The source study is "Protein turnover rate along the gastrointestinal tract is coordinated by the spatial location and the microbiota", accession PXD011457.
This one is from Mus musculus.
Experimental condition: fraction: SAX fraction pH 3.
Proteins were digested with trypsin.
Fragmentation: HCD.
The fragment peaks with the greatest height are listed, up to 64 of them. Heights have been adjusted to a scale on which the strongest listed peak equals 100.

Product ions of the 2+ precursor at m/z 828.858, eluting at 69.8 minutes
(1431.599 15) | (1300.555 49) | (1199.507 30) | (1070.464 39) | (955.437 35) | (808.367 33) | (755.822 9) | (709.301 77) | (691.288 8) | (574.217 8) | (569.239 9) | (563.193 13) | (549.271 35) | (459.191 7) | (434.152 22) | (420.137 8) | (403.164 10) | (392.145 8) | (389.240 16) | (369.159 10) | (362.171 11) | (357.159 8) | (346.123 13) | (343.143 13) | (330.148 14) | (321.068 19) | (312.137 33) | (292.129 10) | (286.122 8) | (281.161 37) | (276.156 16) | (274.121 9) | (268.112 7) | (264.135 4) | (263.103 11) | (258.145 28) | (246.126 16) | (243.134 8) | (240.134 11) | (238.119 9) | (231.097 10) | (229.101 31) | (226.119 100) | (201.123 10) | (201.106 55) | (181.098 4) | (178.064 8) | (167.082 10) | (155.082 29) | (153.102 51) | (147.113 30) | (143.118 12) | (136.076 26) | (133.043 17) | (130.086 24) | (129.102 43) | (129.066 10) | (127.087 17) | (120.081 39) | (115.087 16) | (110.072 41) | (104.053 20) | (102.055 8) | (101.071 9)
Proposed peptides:
1) AGPMTEDFVC(+57.02)C(+57.02)LEK 99%
Mods: carbamidomethylation on C10 and carbamidomethylation on C11
Elemental formula: C69H109N17O24S3
Calculated mass: 1655.6994 Da
Backbone bonds with an ion: 12 of 13
Protein match: Potassium channel tetramerisation domain containing 14 (Kctd14, A0A0U1RNG7)
Organism: Mus musculus
Precursor neutral mass: 1655.701 Da
Peak assignments: 101.07 is a2; 102.06 is E immonium; 104.05 is M immonium; 120.08 is F immonium; 127.09 is internal GP-CO; 129.07 is b2; 129.10 is y1-H2O; 130.09 is y1-NH3; 133.04 is C(cam) immonium; 147.11 is y1; 155.08 is internal GP; 201.11 is internal PM-CO; 226.12 is b3; 229.10 is internal PM; 231.10 is internal TE; 243.13 is internal LE; 246.13 is internal C(+57.02)L-CO; 258.15 is y2-H2O; 263.10 is internal DF; 274.12 is internal C(+57.02)L; 276.16 is y2; 286.12 is internal GPM; 312.14 is internal PMT-H2O; 321.07 is internal C(+57.02)C(+57.02); 330.15 is internal PMT; 346.12 is internal TED; 357.16 is b4; 362.17 is internal DFV; 389.24 is y3; 392.15 is internal EDF; 403.16 is internal C(+57.02)LE; 420.14 is internal VC(+57.02)C(+57.02); 434.15 is internal C(+57.02)C(+57.02)L; 459.19 is internal PMTE; 549.27 is y4; 563.19 is internal C(+57.02)C(+57.02)LE; 569.24 is b6-H2O; 574.22 is internal PMTED; 691.29 is y5-H2O; 709.30 is y5; 755.82 is y12-H2O 2+; 808.37 is y6; 955.44 is y7; 1070.46 is y8; 1199.51 is y9; 1300.56 is y10; 1431.60 is y11